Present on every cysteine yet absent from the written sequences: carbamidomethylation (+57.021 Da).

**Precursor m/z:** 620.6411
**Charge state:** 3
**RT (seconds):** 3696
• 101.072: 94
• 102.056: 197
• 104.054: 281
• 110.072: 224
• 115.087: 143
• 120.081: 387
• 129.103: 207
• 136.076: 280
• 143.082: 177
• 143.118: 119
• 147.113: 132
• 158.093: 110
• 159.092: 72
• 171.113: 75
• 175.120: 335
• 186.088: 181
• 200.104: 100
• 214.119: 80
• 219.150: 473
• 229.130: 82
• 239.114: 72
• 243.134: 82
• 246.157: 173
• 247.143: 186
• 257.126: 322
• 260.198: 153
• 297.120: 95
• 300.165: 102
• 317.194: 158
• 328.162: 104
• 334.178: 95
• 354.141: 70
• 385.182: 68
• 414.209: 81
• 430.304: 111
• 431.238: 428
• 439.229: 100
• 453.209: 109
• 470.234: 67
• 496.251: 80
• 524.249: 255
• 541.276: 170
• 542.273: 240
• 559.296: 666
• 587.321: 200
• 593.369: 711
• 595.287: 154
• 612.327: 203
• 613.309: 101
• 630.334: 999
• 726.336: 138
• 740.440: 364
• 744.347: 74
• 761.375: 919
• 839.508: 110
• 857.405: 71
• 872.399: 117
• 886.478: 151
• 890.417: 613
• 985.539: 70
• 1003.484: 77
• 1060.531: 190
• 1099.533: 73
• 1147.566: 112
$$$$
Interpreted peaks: y1 at 175.120, y2 at 246.157, y3 at 317.194, y4 at 431.238, y5 at 559.296, y6 at 630.334, y7 at 761.375, y8 at 890.417, y10 at 1060.531, y11 at 1147.566, b2 at 143.082, b3 at 257.126, b4 at 328.162, b5 at 385.182, b7 at 541.276, b11 at 857.405, b13 at 1099.533, y1-NH3 at 158.093, y3-NH3 at 300.165, y4-NH3 at 414.209, y5-NH3 at 542.273, y6-NH3 at 613.309, y7-NH3 at 744.347, y8-H2O at 872.399, b3-H2O at 239.114, b7-NH3 at 524.249, b8-NH3 at 595.287, a2 at 115.087, a3 at 229.130, int(VA-CO) at 143.118, int(VA) at 171.113, int(AN) at 186.088, int(AQ) at 200.104, int(GGV) at 214.119, int(LE) at 243.134, Q immonium at 101.072, E immonium at 102.056, M immonium at 104.054
Best candidate: AANAGGVATSGLEMAQNAAR (very strong, 99%)
PTMs: none
Molecular formula: C74H126N26O28S
Calculated monoisotopic mass: 1858.8956 Da
Precursor mass error: +3.2 ppm
Cleavages seen: 16 of 19
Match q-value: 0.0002
Observed mass: 1858.901 Da
Order not shown by the fragments: G6-V7, A8-T9

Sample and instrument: The peptides result from digestion with trypsin. Mass spectrometer: Q Exactive HF. Fragmentation method: HCD.